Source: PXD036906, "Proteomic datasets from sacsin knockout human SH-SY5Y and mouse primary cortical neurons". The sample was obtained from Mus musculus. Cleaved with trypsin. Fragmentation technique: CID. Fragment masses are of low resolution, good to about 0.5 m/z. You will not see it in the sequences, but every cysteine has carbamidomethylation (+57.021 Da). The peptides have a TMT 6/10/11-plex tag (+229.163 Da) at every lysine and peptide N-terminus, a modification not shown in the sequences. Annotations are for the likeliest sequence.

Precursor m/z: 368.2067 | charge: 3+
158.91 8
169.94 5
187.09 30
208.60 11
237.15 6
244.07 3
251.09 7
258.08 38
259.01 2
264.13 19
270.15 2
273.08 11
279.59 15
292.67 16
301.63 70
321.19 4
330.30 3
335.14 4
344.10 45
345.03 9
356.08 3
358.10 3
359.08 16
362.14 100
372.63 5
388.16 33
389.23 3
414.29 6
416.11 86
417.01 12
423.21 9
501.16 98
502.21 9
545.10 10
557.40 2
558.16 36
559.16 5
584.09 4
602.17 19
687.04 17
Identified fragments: 359.08 [y3], 208.60 [y4^2], 237.15 [y5^2], 258.08 [b3^2], 372.63 [b6^2], 388.16 [a2], 344.10 [y7^2 or b5^2], 416.11 [y4 or b2], 362.14 [precursor-H2O^3]
Potential peptides:
- SVVDGGSPR - 55%
- QEAEAAVR - 10%
Observed mass: 1101.598 Da